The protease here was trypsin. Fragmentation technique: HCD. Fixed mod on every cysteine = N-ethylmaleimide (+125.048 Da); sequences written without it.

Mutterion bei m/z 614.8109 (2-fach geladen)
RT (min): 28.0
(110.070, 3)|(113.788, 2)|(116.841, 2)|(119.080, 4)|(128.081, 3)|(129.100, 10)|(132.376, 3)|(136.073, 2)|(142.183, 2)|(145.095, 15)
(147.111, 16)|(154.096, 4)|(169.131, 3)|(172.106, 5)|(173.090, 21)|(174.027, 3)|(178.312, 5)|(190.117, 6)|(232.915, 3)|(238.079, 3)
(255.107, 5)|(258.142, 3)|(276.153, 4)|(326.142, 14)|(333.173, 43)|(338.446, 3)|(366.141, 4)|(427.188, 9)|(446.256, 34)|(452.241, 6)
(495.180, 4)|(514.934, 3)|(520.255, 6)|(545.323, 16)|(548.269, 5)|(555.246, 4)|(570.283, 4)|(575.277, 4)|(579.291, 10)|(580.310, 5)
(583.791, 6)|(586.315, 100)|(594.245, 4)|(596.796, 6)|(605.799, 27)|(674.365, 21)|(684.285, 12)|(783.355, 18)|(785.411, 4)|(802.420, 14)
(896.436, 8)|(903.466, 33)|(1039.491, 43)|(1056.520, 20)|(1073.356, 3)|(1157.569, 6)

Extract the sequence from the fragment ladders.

The precursor m/z of 614.8109 at charge 2+ translates to a neutral mass of 1227.607 Da.

Starting from water plus a proton (19.018), the y series reads from the C-terminus:
y1 147.111: +128.093 = K
y2 276.153: +129.042 = E
y3 333.173: +57.020 = G
y4 446.256: +113.083 = L/I
y5 545.323: +99.067 = V
y6 674.365: +129.042 = E
y7 802.420: +128.055 = Q
y8 903.466: +101.046 = T
y9 1056.520: +153.054 = H(+15.99)
y10 1157.569: +101.049 = T
How far from the last y ion to MH+? 71.05 = A

b ladder (N-terminus first), start = proton (1.007):
b2 173.090: +172.083 = a gap that fits A + T (order open)
b3 326.142: +153.052 = H(+15.99)
b4 427.188: +101.046 = T
b5 555.246: +128.058 = Q
b6 684.285: +129.039 = E
b7 783.355: +99.070 = V
b8 896.436: +113.081 = L/I
What remains between the final b ion and the whole peptide (MH+, less water)? 314.17 = a gap that fits K + W (order open)

Peptide: ATH(+15.99)TQEVLGEK | calculated mass: 1227.610 Da. Telling L from I takes more than these masses.

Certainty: 90%
Peak labels:
y1 +K 147.111
y2 +E 276.153
y3 +G 333.173
y4 +L 446.256
y5 +V 545.323
y6 +E 674.365
y7 +Q 802.420
y8 +T 903.466
y8²⁺ 452.241
y9 +H(+15.99) 1056.520
y10 +T 1157.569
y10²⁺ 579.291
b2 +AT 173.090
b3 +H(+15.99) 326.142
b4 +T 427.188
b5 +Q 555.246
b6 +E 684.285
b7 +V 783.355
b8 +L 896.436
y1-H2O 129.100
y2-H2O 258.142
y9-NH3 1039.491
y9-NH3²⁺ 520.255
y10-H2O²⁺ 570.283
a2 145.095
precursor-H2O²⁺ 605.799
internal TH(+15.99) 255.107
immonium H 110.070